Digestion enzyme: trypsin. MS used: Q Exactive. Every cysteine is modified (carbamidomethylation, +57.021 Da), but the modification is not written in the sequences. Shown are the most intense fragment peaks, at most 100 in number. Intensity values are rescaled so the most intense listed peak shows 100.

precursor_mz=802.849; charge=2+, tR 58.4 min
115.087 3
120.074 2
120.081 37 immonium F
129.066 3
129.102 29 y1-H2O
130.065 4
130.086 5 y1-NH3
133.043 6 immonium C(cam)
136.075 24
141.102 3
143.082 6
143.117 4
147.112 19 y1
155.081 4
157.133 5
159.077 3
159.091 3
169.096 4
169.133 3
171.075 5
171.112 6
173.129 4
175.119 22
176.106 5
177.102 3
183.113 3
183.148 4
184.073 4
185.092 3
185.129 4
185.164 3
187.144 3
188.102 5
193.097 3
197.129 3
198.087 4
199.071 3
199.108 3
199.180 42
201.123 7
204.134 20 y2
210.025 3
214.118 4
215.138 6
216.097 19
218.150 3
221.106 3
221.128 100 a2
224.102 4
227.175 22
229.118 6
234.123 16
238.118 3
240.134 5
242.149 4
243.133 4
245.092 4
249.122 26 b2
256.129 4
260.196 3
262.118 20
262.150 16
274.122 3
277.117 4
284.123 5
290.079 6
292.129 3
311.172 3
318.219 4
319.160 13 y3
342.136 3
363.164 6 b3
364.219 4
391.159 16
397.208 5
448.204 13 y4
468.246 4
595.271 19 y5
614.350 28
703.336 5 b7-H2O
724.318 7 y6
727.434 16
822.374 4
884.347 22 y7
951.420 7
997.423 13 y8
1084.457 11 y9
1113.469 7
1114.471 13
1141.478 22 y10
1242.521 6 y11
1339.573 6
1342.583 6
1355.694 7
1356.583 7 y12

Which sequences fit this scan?
TFNTGSICEFEDGK [confident, 99%]